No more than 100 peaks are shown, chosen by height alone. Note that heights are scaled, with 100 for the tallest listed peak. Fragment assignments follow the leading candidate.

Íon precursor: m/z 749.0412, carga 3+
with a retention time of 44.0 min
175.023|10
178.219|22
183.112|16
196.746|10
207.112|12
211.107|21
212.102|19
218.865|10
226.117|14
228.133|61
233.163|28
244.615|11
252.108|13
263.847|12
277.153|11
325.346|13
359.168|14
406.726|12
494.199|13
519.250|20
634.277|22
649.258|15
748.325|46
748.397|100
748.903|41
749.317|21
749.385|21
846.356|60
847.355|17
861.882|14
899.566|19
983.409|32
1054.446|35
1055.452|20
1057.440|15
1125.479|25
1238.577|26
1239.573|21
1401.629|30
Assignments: 519.250 y4, 634.277 y5 +D, 846.356 y7 +PD, 983.409 y8 +H, 1054.446 y9 +A, 1125.479 y10 +A, 1238.577 y11 +L, 1401.629 y12 +Y, 228.133 b2 +LN, 211.107 b2-NH3, 277.153 internal LY, 847.355 y7+i, 1055.452 y9+i, 1239.573 y11+i
Proposed peptide: LNFLGSVLYLAAHPDDENTR, 90%
Modified residues: none; Molecular formula: C100H153N27O32; Mass error: -7.0 ppm; Bonds covered: 9 of 19; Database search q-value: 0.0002; Source protein: Candidate deacetylase Carbohydrate esterase family 14 (Fjoh_2961, A5FFN5); Species: Flavobacterium johnsoniae; Observed mass: 2244.102 Da

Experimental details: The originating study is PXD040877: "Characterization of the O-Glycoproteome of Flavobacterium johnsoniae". The biological material was derived from Flavobacterium johnsoniae UW101. The sample: strain: UW101; material: soluble fraction; extract: SDS-PAGE gel bands, trypsin digest. Enzymatic digestion was performed using trypsin. Tandem mass spectra were obtained on Orbitrap Fusion Lumos.